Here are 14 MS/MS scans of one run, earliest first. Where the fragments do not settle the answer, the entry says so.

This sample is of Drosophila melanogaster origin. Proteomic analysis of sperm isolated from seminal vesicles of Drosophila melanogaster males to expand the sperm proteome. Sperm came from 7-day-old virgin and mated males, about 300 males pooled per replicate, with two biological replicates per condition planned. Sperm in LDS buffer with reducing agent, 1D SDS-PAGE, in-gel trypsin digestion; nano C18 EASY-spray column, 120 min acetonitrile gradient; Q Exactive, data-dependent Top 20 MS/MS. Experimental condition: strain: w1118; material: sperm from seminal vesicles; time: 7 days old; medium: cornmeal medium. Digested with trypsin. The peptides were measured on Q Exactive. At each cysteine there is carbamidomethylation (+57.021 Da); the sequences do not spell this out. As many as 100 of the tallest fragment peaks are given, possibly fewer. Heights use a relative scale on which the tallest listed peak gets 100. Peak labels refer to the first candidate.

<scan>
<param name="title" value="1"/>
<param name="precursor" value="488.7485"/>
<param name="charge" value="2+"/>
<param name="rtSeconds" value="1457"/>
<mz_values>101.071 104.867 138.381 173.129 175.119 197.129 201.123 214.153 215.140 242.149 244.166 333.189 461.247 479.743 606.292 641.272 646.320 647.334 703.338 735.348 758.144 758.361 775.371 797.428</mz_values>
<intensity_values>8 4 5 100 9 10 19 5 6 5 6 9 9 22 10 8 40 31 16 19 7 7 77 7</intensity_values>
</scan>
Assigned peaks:
101.071,immonium Q
173.129,a_2
175.119,y_1
201.123,b_2
333.189,y_3
461.247,y_4
775.371,y_7
Likeliest peptide: SLEGQQSAR selected as M+1
Posterior probability: 90%
Elemental formula: C38H66N14O16
Stretches of unproven order: S1-L2, E3-Q5, S7-A8

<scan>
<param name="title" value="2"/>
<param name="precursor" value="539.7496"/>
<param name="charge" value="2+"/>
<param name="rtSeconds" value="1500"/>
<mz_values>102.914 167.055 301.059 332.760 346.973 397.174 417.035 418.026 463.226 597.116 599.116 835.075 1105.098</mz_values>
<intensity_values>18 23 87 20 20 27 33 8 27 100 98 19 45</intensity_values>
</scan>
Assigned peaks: no assignments
Likeliest peptide: unidentified

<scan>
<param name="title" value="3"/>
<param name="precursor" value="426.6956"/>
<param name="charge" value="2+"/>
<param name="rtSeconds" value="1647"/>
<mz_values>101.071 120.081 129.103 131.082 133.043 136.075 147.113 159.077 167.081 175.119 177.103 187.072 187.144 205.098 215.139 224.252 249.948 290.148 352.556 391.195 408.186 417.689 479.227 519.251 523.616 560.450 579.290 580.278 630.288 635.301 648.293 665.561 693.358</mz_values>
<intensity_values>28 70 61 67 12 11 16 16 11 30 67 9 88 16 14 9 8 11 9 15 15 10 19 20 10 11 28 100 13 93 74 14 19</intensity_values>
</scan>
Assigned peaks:
101.071,immonium Q
120.081,immonium F
175.119,y_1
177.103,a_2
205.098,b_2
391.195,y_3
417.689,precursor-H2O++
519.251,y_4
630.288,y_5-H2O
648.293,y_5
Likeliest peptide: GFEQSER
Posterior probability: 75%

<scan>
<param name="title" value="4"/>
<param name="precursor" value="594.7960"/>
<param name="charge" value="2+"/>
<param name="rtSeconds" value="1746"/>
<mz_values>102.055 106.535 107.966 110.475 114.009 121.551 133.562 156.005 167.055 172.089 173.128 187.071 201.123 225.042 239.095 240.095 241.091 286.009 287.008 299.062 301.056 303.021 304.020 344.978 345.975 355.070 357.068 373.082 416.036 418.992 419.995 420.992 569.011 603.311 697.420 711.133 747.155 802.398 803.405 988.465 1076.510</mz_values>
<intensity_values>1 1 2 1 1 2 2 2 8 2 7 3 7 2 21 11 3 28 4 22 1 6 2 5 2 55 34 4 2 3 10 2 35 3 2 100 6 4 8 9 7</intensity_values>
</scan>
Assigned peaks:
102.055,immonium E
173.128,a_2
201.123,b_2
603.311,y_5
802.398,y_7
988.465,y_9
Likeliest peptide: LSGEAQNNDIK
Posterior probability: 45%

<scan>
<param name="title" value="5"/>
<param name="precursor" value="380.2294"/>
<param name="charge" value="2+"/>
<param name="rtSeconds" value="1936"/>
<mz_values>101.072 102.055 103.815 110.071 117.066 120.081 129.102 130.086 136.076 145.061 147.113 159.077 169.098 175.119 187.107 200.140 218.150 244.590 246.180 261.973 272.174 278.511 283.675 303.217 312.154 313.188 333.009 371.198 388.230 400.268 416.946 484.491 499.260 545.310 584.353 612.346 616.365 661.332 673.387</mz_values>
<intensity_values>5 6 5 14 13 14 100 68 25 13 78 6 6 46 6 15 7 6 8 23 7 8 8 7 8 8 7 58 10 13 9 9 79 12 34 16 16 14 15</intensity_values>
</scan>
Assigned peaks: no assignments
Likeliest peptide: none found

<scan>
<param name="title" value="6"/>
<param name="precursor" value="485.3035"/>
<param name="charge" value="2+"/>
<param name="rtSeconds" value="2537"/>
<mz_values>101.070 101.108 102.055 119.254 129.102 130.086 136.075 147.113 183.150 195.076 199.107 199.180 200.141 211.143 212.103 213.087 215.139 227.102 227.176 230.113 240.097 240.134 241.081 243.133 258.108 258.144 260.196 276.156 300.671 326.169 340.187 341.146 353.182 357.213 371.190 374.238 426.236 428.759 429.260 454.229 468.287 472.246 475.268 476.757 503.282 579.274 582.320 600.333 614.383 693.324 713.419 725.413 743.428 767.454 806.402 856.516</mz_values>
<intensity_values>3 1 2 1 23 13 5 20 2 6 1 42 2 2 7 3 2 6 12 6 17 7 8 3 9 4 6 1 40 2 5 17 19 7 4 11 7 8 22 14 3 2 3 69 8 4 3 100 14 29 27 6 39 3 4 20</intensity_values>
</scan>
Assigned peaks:
101.108,immonium K
102.055,immonium E
129.102,y_1-H2O
130.086,y_1-NH3
147.113,y_1
199.180,a_2
227.176,b_2
258.144,y_2-H2O
276.156,y_2
340.187,int PLE
428.759,y_7++
468.287,y_4-H2O
614.383,y_5
725.413,y_6-H2O
743.428,y_6
856.516,y_7
Likeliest peptide: ILEKPLEK
Posterior probability: 85%
Elemental formula: C45H80N10O13
Error: +1.9 ppm
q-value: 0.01
Stretches of unproven order: K4-L6
Further peaks fit a co-eluting peptide: QELPENLK, charge 2, m/z 485.76; its peaks: b_2 258.108, y_2 260.196, b_3 371.190, y_3 374.238, y_4 503.282, y_5 600.333, y_6 713.419

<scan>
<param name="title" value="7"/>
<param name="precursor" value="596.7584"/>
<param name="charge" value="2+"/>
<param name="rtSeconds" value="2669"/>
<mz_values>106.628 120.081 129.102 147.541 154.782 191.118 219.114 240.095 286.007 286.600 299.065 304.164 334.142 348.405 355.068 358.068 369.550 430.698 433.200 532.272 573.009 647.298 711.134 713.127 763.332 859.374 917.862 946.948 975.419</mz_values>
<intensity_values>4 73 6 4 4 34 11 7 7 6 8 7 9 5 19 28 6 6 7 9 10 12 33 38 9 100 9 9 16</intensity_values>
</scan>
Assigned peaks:
120.081,immonium F
191.118,a_2
219.114,b_2
304.164,y_2
334.142,b_3
433.200,y_3
532.272,y_4
647.298,y_5
859.374,y_7
Likeliest peptide: FADPDDVEER
Posterior probability: 90%
Elemental formula: C50H73N13O21
Error: -1.8 ppm
Stretches of unproven order: F1-A2, P4-D5, E9-R10

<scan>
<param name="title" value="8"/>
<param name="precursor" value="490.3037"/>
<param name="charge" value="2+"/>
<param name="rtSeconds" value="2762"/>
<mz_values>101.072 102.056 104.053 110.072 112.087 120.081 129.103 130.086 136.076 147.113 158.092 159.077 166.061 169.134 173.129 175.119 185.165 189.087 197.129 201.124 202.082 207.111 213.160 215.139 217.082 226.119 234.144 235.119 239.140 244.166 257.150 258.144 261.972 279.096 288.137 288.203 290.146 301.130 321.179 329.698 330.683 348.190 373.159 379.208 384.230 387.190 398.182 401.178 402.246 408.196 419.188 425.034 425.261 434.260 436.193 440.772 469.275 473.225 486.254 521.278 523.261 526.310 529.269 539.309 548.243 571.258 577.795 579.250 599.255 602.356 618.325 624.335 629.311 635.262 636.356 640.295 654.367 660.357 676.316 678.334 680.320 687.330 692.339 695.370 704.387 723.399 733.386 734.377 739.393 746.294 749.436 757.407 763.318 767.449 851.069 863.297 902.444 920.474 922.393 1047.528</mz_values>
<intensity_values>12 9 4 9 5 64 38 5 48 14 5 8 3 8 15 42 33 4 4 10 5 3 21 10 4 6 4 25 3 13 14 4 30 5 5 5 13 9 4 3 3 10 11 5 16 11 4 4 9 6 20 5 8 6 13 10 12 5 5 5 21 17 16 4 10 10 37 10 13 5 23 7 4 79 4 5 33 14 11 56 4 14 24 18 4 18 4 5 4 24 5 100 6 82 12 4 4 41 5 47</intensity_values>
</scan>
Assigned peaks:
101.072,immonium Q
110.072,immonium H
112.087,immonium R-NH3
158.092,y_1-NH3
175.119,y_1
185.165,a_2
213.160,b_2
288.203,y_2
384.230,y_6++
425.261,y_3
440.772,y_7++
526.310,y_4
636.356,y_5-H2O
654.367,y_5
749.436,y_6-H2O
767.449,y_6
Likeliest peptide: VIIQTHLR
Posterior probability: 98%
Elemental formula: C44H78N14O11
Error: -4.7 ppm
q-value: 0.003
Stretches of unproven order: none
Further peaks fit a co-eluting peptide: ISNPHYPPEISSK, charge 3, m/z 490.25; its peaks: y_1 147.113, b_2 201.124, y_2 234.144, y_3 321.179, y_4 434.260, y_6 660.357, y_7 757.407, y_8 920.474

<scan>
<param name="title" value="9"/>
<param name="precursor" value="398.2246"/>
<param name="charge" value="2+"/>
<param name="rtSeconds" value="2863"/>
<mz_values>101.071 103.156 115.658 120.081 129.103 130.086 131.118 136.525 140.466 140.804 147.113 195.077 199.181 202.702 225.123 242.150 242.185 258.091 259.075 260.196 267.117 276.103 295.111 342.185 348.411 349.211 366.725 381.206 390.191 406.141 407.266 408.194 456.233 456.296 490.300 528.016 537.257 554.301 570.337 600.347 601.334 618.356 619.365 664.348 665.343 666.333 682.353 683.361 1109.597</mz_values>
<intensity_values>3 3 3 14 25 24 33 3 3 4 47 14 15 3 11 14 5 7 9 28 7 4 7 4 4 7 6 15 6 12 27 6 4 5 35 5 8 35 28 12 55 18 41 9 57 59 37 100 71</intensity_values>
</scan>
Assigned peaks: no assignments
Likeliest peptide: unidentified

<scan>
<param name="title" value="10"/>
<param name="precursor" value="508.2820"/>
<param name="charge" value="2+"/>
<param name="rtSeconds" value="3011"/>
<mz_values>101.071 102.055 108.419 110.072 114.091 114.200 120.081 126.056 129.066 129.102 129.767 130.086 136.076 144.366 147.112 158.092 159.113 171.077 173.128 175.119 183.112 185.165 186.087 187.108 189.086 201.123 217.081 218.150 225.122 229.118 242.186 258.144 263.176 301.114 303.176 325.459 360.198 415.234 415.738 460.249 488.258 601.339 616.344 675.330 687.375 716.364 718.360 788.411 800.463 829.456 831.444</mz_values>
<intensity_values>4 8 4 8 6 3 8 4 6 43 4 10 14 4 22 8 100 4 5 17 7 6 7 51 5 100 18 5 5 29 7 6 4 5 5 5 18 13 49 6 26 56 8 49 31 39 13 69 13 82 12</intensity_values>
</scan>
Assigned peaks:
101.071,immonium Q
158.092,y_1-NH3
159.113,a_2
175.119,y_1
186.087,int QG
187.108,b_2
201.123,int LD-CO
229.118,int LD
303.176,y_2
360.198,y_3
415.234,y_7++
488.258,y_4
601.339,y_5
716.364,y_6
829.456,y_7
Likeliest peptide: SVLDLQGQR
Posterior probability: 98%
Elemental formula: C42H74N14O15
Error: +3.6 ppm
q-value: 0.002
Stretches of unproven order: S1-V2

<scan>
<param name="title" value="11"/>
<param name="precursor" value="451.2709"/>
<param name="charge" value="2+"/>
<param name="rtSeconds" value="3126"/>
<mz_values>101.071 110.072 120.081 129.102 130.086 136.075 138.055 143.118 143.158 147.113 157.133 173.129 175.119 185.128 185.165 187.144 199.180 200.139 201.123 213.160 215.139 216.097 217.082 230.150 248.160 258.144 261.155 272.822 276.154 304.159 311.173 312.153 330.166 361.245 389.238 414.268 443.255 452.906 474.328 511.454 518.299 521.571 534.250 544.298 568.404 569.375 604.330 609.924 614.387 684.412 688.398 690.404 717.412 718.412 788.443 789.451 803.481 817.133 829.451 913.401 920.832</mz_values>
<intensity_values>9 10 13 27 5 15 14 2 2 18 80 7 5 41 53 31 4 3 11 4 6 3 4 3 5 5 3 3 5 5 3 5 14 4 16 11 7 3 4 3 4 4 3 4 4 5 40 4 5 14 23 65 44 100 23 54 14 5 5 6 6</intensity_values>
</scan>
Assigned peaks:
101.071,immonium Q
129.102,y_1-H2O
130.086,y_1-NH3
147.113,y_1
157.133,a_2
185.128,b_2
258.144,y_2-H2O
276.154,y_2
389.238,y_3
604.330,y_5
717.412,y_6
788.443,y_7
Likeliest peptide: LALSQLEK
Posterior probability: 95%
Elemental formula: C40H72N10O13
Error: -0.9 ppm
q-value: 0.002
Stretches of unproven order: S4-Q5

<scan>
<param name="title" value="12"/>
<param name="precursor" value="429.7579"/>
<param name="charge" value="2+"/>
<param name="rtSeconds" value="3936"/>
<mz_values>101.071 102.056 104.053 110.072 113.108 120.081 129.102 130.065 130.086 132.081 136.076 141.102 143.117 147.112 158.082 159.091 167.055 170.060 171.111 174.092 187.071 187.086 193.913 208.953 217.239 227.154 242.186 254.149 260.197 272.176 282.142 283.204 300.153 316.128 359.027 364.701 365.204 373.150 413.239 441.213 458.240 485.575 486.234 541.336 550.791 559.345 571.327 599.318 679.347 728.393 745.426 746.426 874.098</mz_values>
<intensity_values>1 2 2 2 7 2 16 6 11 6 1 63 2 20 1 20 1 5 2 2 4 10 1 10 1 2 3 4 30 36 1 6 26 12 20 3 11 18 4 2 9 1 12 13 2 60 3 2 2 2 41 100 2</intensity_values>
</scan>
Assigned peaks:
102.056,immonium E
129.102,y_1-H2O
130.086,y_1-NH3
147.112,y_1
159.091,immonium W
242.186,y_2-H2O
260.197,y_2
272.176,a_2
282.142,int EGI-H2O
300.153,int EGI
364.701,y_6-NH3++
373.150,int WEG
413.239,int EGIL
458.240,a_4
486.234,b_4
541.336,y_5-H2O
559.345,y_5
571.327,a_5
599.318,b_5
728.393,y_6-NH3
745.426,y_6
Likeliest peptide: IWEGILK
Posterior probability: 85%
Elemental formula: C42H67N9O10
Error: +0.2 ppm
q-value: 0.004
Stretches of unproven order: E3-G4

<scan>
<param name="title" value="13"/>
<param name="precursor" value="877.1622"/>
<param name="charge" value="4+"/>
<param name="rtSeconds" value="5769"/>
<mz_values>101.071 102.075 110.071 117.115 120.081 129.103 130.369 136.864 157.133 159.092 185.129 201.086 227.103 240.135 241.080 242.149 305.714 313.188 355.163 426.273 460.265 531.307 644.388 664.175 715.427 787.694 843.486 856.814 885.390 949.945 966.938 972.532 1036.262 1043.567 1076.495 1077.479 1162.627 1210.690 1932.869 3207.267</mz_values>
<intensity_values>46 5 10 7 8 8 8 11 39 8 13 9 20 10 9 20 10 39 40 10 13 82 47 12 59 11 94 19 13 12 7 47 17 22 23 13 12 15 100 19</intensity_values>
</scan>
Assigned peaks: no assignments
Likeliest peptide: unidentified

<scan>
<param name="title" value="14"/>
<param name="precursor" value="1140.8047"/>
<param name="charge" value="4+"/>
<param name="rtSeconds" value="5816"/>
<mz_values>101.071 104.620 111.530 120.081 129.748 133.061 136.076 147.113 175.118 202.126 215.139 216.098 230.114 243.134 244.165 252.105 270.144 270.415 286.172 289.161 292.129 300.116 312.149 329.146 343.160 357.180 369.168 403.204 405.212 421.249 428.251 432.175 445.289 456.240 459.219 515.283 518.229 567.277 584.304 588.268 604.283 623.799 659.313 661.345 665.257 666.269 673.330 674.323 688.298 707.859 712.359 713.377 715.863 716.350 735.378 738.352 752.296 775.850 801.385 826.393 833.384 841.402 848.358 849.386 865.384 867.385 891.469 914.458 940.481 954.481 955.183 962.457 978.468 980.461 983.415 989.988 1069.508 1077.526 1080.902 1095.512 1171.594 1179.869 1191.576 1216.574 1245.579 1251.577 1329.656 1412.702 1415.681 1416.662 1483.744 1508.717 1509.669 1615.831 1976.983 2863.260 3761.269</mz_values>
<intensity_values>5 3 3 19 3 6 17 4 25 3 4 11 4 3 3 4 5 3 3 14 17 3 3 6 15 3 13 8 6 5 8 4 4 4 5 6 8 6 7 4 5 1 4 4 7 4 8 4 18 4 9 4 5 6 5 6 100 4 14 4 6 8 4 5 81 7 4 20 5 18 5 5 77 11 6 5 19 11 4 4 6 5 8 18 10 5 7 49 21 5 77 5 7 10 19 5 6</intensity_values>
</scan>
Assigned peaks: no assignments
Likeliest peptide: unknown
Several fragments fit a peptide of similar m/z: LDNLQQEIDFLTALYQAELSQM[Oxidation]QTQISETNVILSM[Oxidation]DNNR, charge 4, m/z 1140.56; its peaks: y_1 175.118, y_2 289.161, b_3 343.160, y_3 403.204, y_4 518.229, b_5 584.304, b_6 712.359, y_6 752.296, b_7 841.402, y_7 865.384, y_8 978.468, y_10 1191.576